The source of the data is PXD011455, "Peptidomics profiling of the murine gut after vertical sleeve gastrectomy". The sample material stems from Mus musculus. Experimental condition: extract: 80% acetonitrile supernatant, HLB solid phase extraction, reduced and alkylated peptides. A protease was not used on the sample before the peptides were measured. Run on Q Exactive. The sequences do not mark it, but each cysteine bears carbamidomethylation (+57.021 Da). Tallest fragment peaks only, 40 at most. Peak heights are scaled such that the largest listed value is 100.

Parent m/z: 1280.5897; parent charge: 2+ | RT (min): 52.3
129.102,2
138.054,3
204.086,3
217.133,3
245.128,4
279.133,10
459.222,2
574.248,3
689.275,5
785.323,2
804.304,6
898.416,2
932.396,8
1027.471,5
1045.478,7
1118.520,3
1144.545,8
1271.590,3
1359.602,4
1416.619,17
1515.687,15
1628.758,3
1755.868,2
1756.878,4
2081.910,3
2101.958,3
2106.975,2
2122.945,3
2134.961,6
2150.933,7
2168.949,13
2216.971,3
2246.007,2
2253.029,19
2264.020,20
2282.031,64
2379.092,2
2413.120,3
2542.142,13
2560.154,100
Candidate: FPVDDDDKIVGGYTCRENSIPY, probability 99%
PTMs: only the fixed ones; Chemical formula: C112H166N28O39S; Protein match: Trypsin-5 (Try5, Q9QUK9); Taxon: Mus musculus; Precursor neutral mass: 2559.165 Da
Interpreted peaks:
129.102,2 [unknown]
138.054,3 [unknown]
204.086,3 [unknown]
217.133,3 [a2]
245.128,4 [b2]
279.133,10 [y2]
459.222,2 [b4]
574.248,3 [b5]
689.275,5 [b6]
785.323,2 [unknown]
804.304,6 [b7]
898.416,2 [unknown]
932.396,8 [b8]
1027.471,5 [b9-H2O]
1045.478,7 [b9]
1118.520,3 [unknown]
1144.545,8 [b10]
1271.590,3 [precursor-H2O^2+]
1359.602,4 [y11]
1416.619,17 [y12]
1515.687,15 [y13]
1628.758,3 [y14]
1755.868,2 [unknown]
1756.878,4 [y15]
2081.910,3 [b18]
2101.958,3 [y18]
2106.975,2 [unknown]
2122.945,3 [unknown]
2134.961,6 [unknown]
2150.933,7 [b19-H2O]
2168.949,13 [b19]
2216.971,3 [y19]
2246.007,2 [unknown]
2253.029,19 [unknown]
2264.020,20 [b20-H2O]
2282.031,64 [b20]
2379.092,2 [b21]
2413.120,3 [unknown]
2542.142,13 [unknown]
2560.154,100 [precursor]